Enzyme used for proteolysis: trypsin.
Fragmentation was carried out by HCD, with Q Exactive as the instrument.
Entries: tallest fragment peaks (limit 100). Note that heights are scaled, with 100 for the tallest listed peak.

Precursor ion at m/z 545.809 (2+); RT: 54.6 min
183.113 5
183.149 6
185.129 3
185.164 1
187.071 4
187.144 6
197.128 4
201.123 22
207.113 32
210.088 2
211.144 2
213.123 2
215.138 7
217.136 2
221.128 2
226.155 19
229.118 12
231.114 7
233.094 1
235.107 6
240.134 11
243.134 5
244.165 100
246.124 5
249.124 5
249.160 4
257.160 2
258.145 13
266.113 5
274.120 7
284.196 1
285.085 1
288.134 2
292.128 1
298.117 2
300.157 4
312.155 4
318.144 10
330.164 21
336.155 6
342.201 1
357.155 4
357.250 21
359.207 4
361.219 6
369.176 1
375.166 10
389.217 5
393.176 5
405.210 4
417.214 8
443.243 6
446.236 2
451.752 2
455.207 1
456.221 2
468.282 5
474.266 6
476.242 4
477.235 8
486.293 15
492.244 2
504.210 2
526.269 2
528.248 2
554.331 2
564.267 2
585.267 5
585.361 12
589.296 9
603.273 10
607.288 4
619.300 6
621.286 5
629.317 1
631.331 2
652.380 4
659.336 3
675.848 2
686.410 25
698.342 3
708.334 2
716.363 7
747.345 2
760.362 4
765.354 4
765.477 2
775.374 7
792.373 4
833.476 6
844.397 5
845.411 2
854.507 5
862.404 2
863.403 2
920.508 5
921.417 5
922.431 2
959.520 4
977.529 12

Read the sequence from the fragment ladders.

From precursor m/z 545.809 and charge 2+, the neutral mass comes to 1089.603 Da.

With water plus a proton (19.018) as the starting point, the y ladder from the C-terminus reads:
y2 244.165: +225.147 = perhaps K + P (order unknown)
y3 357.250: +113.085 = L/I
y4 486.293: +129.043 = E
y5 585.361: +99.068 = V
y6 686.410: +101.049 = T
y7 833.476: +147.066 = F
y8 920.508: +87.032 = S
y9 977.529: +57.021 = G
Remainder from the last y ion to MH+: 113.08 = L/I

b ladder from the N-terminus, baseline proton = 1.007:
b 258.145: +257.138 = perhaps E + K, or R + T (order unknown)
b 405.210: +147.065 = F

So far the sequence reads LGSFTVEL<gap 225.147>, with masses in place of the unread parts. Each L may be isoleucine.

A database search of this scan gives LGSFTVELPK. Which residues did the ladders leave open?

225.147 = PK (calculated 225.148)
Total: 1089.607 Da calculated, 1089.603 Da from the precursor.

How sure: 0.99
Assigned peaks: y2 (244.165); y6 (686.410); y3 (357.250); TVE internal (330.164); y2-H2O (226.155); y4 (486.293); b3 (258.145); y9 (977.529); y5 (585.361); b3-H2O (240.134); SFT-H2O internal (318.144); FTVE internal (477.235); b7-H2O (716.363); GSF-H2O internal (274.120); y7 (833.476); SFT internal (336.155); y8 (920.508); y4-H2O (468.282); GSFT internal (393.176); b4 (405.210); y9-H2O (959.520); TVE-H2O internal (312.155); y8-H2O++ (451.752); GSF internal (292.128); VEL internal (342.201)